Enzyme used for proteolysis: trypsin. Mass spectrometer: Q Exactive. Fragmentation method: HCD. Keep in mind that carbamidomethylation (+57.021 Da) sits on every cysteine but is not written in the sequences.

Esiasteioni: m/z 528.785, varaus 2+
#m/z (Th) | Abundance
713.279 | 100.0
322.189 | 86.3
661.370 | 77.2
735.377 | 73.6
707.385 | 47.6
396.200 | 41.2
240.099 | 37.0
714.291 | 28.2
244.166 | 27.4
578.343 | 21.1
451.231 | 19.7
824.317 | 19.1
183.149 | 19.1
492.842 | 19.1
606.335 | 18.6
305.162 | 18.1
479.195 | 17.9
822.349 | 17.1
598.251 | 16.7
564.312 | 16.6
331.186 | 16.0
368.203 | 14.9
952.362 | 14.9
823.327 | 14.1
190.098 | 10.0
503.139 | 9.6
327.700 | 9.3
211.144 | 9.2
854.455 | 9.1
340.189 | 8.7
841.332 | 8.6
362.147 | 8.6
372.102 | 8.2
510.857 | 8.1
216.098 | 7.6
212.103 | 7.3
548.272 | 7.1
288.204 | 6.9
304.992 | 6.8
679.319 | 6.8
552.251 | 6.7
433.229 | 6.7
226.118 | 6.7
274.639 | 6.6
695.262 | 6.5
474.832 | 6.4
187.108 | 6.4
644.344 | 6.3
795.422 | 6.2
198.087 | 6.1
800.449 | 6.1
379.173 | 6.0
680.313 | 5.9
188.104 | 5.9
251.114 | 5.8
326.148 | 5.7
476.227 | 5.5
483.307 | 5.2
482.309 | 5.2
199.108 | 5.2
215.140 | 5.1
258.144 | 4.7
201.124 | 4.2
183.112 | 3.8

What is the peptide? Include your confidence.
(pyro)-QQRPLEFR
Conf.: secure

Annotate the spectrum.
183.149 int. PL-CO; 211.144 int. PL; 212.103 a2; 240.099 b2; 305.162 y2-NH3; 322.189 y2; 331.186 y5 2+; 340.189 int. PLE; 368.203 a3; 379.173 b3-NH3; 396.200 b3; 451.231 y3; 476.227 b4-NH3; 564.312 y4; 578.343 a5; 606.335 b5; 644.344 y5-NH3; 661.370 y5; 707.385 a6; 735.377 b6; 800.449 y6-NH3

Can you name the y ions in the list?
y2, y3, y4 and y5.

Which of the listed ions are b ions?
b2, b3, b5 and b6.

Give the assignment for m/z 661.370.
The ion observed at m/z 661.370 is y5. It represents the last 5 residues (PLEFR), charge 1+.